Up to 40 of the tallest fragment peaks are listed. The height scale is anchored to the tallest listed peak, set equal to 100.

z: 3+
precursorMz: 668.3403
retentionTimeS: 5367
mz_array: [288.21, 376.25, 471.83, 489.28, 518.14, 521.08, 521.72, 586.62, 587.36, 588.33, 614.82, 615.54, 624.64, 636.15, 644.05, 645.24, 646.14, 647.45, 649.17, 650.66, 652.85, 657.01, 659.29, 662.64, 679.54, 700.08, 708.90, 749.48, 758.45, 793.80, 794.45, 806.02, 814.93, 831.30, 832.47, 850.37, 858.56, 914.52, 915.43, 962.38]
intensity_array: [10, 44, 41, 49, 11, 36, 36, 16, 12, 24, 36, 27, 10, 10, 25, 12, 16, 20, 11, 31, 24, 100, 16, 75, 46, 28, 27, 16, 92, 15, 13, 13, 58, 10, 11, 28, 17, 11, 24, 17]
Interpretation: (tmt)-TPEDAQAVMNAQTEIR [0.90]
Calculated monoisotopic mass: 2001.9992 Da | Precursor mass error: -0.1 ppm | Matched intensity: 27% | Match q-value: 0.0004 | Protein match: La-related protein 7 (Larp7, Q05CL8) | Protein positions: 487-502 | Protein's organism: Mus musculus | Precursor neutral mass: 2001.999 Da
Ions assigned:
- 288.21: y(2) +IR
- 518.14: y(4) +TE
- 646.14: y(5) +Q
- 831.30: y(7) +NA
- 962.38: y(8) +M
- 521.08: b(8)++
- 644.05: b(10)++ +MN
- 679.54: b(11)++ +A
- 793.80: b(13)++ +QT
- 858.56: b(14)++ +E
- 915.43: b(15)++ +I
- 662.64: precursor-H2O+++

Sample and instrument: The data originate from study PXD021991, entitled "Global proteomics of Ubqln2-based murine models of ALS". The study covers Homo sapiens and Mus musculus. Recorded for this sample: material: hippocampus; tmt channels: Ubqln2 knockout and wild type littermates mixed; method: TMT10-plex SPS-MS3, Orbitrap Fusion; fraction: 10. Proteolysis: trypsin. The spectra were recorded with CID fragmentation. Expect fragment mass errors of up to 0.5 m/z.